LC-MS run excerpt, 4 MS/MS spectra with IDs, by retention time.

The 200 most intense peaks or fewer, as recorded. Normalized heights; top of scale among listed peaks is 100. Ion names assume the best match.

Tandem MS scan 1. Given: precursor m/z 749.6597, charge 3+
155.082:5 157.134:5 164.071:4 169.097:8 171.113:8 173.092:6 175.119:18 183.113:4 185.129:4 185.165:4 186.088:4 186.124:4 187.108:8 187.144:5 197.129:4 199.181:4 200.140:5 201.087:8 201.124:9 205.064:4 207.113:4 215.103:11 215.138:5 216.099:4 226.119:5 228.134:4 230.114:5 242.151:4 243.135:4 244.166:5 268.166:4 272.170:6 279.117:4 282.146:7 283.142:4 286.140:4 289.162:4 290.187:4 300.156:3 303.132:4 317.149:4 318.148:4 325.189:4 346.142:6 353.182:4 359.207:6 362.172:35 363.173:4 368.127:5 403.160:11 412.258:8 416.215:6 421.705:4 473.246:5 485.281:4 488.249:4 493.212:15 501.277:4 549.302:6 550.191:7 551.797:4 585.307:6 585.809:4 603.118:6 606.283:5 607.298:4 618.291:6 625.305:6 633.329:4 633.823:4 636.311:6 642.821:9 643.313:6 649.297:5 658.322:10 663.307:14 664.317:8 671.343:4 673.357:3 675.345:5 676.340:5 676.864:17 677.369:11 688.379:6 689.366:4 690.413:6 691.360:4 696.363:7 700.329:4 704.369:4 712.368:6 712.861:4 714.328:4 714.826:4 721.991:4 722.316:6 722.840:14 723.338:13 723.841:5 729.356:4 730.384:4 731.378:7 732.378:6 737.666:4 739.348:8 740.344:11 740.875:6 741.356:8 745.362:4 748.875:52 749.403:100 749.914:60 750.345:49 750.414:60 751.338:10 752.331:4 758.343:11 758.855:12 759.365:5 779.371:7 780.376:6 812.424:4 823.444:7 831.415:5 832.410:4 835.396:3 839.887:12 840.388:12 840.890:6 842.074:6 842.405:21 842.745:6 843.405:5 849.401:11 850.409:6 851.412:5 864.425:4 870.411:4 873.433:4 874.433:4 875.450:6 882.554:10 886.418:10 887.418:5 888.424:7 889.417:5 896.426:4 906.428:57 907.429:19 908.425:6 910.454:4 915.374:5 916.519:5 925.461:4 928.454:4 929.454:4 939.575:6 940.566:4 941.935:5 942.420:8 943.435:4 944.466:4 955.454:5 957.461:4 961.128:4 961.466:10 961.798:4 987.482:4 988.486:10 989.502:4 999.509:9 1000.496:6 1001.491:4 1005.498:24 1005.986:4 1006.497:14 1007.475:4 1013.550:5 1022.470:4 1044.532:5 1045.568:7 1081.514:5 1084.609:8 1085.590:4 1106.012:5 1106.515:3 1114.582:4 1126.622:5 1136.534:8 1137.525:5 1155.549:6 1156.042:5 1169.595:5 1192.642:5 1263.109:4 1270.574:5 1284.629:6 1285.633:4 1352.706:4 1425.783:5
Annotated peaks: y1+ 175.119; y2+ 272.170; y3+ 359.207; y4+ 488.249; y5+ 625.305; y6+ 739.348; y7+ 886.418; y8+ 999.509; y10+ 1169.595; y10++ 585.307; y11+ 1284.629; y11++ 642.821; y12++ 722.840; y14++ 839.887; b2+ 201.087; y5-H2O+ 607.298; y6-NH3+ 722.316; y12-NH3++ 714.328; b3-H2O+ 346.142; b4-H2O+ 403.160; b5-H2O+ 550.191; a2+ 173.092; N[Deamidated]GI internal 286.140; YGM[Oxidation] internal 368.127; y10++ iso1 585.809; y12-NH3++ iso1 714.826; y12++ iso1 723.338; y12++ iso2 723.841; y14++ iso1 840.388; y14++ iso2 840.890; y7+ iso1 887.418; y11+ iso1 1285.633
Candidate sequences:
#1 EAYGM[Oxidation]YAC[Carbamidomethyl]N[Deamidated]GILFNHESPR as its M+1 isotope	0.90
Measured neutral mass: 2245.957 Da (M+1 peak)

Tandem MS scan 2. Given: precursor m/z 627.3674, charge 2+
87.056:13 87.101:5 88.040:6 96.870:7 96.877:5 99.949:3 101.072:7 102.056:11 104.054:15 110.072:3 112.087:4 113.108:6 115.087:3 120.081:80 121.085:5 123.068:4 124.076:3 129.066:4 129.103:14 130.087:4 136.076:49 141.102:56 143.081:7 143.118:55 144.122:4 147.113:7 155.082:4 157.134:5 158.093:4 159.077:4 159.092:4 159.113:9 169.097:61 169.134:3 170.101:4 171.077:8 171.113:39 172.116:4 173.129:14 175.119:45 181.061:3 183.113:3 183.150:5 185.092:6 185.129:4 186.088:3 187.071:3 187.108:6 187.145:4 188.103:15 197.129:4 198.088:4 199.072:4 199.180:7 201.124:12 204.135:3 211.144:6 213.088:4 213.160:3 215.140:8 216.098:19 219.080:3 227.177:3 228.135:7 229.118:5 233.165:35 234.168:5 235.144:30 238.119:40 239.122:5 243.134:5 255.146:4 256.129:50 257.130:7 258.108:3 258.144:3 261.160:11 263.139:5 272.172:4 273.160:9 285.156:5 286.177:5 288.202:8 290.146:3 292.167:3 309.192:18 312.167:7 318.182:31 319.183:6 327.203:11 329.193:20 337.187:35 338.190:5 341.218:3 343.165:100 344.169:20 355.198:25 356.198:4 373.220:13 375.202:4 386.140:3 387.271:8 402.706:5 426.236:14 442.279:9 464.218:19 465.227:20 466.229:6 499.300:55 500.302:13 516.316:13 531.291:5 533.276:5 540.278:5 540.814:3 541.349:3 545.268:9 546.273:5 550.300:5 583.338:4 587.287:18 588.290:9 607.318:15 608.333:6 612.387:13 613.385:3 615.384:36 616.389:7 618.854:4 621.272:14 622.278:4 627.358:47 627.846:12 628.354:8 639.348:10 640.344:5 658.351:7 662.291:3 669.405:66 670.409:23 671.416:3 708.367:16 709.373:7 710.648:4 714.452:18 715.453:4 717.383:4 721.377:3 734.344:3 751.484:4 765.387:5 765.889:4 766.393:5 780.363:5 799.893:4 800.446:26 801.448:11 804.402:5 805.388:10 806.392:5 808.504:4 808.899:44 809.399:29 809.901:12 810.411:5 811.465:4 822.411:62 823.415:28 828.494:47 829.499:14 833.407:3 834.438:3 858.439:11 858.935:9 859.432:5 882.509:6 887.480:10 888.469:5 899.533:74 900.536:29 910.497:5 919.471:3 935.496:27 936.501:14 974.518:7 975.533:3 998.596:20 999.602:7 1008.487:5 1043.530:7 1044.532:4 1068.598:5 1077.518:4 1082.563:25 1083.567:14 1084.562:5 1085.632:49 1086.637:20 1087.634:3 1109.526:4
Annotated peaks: y1+ 175.119; y2+ 288.202; y3+ 387.271; y4+ 516.316; y5+ 615.384; y6+ 714.452; y7+ 828.494; y8+ 899.533; y9+ 998.596; y10+ 1085.632; b2+ 169.097; b3+ 256.129; b4+ 355.198; b5+ 426.236; b6+ 540.278; b7+ 639.348; y1-NH3+ 158.093; y7-NH3+ 811.465; y8-NH3+ 882.509; y10-NH3+ 1068.598; b3-H2O+ 238.119; b4-H2O+ 337.187; a2+ 141.102; a3+ 228.135; a4+ 327.203; precursor-NH3++ 618.854; ASV internal 258.144; VAN internal 285.156; imm(N) 87.056; imm(E) 102.056; imm(R-NH3) 112.087; b2+ iso1 170.101; b3-H2O+ iso1 239.122; b3+ iso1 257.130; b4-H2O+ iso1 338.190; b4+ iso1 356.198; y5+ iso1 616.389; y6+ iso1 715.453; y7+ iso1 829.499; y8+ iso1 900.536; y9+ iso1 999.602; y10+ iso1 1086.637; y10+ iso2 1087.634
Candidate sequences:
#1 [Delta:H(2)C(2)]-AASVANVVEVLR	0.90
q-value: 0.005 | Measured neutral mass: 1252.720 Da

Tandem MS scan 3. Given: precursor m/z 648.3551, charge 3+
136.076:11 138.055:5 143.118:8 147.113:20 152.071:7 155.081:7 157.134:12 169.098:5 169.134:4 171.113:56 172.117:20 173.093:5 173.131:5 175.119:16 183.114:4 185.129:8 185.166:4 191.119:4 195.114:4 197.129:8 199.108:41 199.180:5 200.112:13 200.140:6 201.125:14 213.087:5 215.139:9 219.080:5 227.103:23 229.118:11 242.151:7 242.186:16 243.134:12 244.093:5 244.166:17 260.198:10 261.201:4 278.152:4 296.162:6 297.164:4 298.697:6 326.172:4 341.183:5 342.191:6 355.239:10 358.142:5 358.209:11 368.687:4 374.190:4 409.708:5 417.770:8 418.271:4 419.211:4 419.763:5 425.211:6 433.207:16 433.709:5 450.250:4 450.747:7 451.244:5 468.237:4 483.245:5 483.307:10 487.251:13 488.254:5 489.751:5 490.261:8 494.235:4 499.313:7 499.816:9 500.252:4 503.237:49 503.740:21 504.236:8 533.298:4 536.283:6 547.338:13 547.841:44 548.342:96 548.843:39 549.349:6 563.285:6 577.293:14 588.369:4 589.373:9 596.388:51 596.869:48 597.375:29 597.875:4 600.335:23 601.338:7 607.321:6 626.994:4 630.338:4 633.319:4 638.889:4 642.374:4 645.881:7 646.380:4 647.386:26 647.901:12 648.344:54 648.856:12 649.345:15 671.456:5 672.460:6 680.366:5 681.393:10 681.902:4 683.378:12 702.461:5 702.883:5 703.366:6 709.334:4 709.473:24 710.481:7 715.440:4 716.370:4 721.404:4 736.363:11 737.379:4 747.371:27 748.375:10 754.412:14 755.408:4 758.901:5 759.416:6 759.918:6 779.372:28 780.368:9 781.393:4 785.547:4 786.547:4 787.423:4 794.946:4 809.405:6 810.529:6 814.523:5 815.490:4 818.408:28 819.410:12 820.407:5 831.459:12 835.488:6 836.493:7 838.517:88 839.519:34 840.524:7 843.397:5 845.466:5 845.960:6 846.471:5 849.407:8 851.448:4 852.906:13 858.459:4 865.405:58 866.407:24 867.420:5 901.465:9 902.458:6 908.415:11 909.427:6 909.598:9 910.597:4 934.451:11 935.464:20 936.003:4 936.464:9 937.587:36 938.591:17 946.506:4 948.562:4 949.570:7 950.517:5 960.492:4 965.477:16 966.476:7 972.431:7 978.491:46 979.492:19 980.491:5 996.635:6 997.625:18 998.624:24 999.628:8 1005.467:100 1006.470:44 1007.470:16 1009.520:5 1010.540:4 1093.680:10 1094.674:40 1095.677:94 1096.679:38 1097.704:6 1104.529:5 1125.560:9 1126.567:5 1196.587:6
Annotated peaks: y1+ 175.119; y4+ 490.261; y5+ 577.293; y7+ 779.372; y8+ 908.415; y9+ 1005.467; y9++ 503.237; y10+ 1104.529; b5+ 483.307; b6+ 596.388; b6++ 298.697; b7+ 709.473; b7++ 355.239; b8+ 838.517; b8++ 419.763; b9+ 937.587; b13++ 683.378; y9-H2O++ 494.235; EVP internal 326.172; PEM internal 358.142; y9++ iso1 503.740; b7+ iso1 710.481; b8+ iso1 839.519; b8+ iso2 840.524; y8+ iso1 909.427; b9+ iso1 938.591; y9+ iso1 1006.470; y9+ iso2 1007.470
Candidate sequences:
#1 RAAALLLEVPEMASSVER as its M+1 isotope	0.99
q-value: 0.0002 | Measured neutral mass: 1942.043 Da (M+1 peak)

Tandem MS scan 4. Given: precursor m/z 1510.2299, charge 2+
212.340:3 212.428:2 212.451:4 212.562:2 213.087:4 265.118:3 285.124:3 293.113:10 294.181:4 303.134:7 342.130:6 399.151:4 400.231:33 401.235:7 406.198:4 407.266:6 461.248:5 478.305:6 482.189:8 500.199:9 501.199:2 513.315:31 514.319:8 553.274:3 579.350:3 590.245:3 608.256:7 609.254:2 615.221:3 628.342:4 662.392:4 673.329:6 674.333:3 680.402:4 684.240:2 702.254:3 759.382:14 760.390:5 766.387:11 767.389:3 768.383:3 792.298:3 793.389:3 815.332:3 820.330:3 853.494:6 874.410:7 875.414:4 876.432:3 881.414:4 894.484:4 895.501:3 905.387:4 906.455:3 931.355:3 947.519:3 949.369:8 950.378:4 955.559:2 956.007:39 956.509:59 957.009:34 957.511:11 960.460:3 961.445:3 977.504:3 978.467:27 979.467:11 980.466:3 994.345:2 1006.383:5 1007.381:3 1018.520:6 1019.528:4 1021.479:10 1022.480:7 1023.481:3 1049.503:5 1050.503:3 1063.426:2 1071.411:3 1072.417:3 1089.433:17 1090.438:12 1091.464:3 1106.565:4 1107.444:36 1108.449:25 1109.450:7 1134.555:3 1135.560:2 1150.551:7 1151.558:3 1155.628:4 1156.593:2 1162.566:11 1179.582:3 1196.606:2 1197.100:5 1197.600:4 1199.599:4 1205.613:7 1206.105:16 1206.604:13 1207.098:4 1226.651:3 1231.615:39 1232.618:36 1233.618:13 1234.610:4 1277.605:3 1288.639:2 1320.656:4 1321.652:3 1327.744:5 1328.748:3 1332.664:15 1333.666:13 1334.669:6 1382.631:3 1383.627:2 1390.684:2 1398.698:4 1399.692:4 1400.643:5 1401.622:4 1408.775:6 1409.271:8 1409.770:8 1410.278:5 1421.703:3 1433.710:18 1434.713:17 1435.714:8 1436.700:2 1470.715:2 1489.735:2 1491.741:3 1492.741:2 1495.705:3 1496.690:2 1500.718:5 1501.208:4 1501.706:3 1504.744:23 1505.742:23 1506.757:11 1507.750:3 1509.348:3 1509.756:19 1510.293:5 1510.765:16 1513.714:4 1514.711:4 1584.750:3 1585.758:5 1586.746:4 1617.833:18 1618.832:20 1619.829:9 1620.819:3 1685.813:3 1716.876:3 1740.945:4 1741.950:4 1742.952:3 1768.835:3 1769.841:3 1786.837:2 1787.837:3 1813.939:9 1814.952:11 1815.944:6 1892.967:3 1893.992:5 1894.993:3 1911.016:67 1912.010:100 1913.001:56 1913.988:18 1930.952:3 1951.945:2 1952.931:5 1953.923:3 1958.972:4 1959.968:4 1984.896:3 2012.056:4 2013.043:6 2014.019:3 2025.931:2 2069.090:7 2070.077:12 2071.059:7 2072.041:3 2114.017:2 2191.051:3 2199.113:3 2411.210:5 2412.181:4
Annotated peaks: y3+ 400.231; y4+ 513.315; y5+ 628.342; y6+ 759.382; y7+ 874.410; y8+ 1021.479; y9+ 1134.555; y10+ 1231.615; y11+ 1332.664; y12+ 1433.710; y13+ 1504.744; y14+ 1617.833; y16+ 1813.939; y17+ 1911.016; y17++ 956.007; y18+ 2012.056; y19+ 2069.090; y22++ 1205.613; b2+ 293.113; b3+ 406.198; b5+ 608.256; b7+ 820.330; b10+ 1107.444; b14+ 1513.714; b15+ 1584.750; b17+ 1786.837; y17-NH3+ 1893.992; y22-H2O++ 1196.606; y22-NH3++ 1197.100; b5-H2O+ 590.245; b10-H2O+ 1089.433; b14-H2O+ 1495.705; b17-H2O+ 1768.835; a2+ 265.118; precursor-NH3++ 1500.718; DP internal 213.087; PPV internal 294.181; PDE internal 342.130; PDEG internal 399.151; PPVL internal 407.266; PPVLA internal 478.305; PDEGT internal 500.199; PPVLAT internal 579.350; y3+ iso1 401.235; PDEGT internal iso1 501.199; y4+ iso1 514.319; b5+ iso1 609.254; y6+ iso1 760.390; y7+ iso1 875.414; y17++ iso1 956.509; y17++ iso2 957.009; y17++ iso3 957.511; y8+ iso1 1022.480; y8+ iso2 1023.481; b10-H2O+ iso1 1090.438; b10+ iso1 1108.449; b10+ iso2 1109.450; y9+ iso1 1135.560; y22-NH3++ iso1 1197.600; y22++ iso1 1206.105; y22++ iso2 1206.604; y22++ iso3 1207.098; y10+ iso1 1232.618; y10+ iso2 1233.618; y11+ iso1 1333.666; y11+ iso2 1334.669; y12+ iso1 1434.713; y12+ iso2 1435.714; precursor-NH3++ iso1 1501.208; precursor-NH3++ iso2 1501.706; y13+ iso1 1505.742; y13+ iso2 1506.757; y13+ iso3 1507.750; b14+ iso1 1514.711; b15+ iso1 1585.758; y14+ iso1 1618.832; y14+ iso2 1619.829; y14+ iso3 1620.819; b17-H2O+ iso1 1769.841; b17+ iso1 1787.837; y16+ iso1 1814.952; y16+ iso2 1815.944; y17-NH3+ iso1 1894.993; y17+ iso1 1912.010; y17+ iso2 1913.001; y17+ iso3 1913.988; y18+ iso1 2013.043; y19+ iso1 2070.077
Candidate sequences:
#1 YELSDPDEGTPPVLATTPIFDMDLPQR as its M+2 isotope	0.99
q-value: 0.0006 | Measured neutral mass: 3018.445 Da (M+2 peak)

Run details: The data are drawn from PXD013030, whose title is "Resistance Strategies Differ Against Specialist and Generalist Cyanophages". Conditions of this sample: organism: Synechococcus; treatment: cyanophage infection. The proteins had been digested by trypsin. Data were collected with HCD fragmentation on Q Exactive.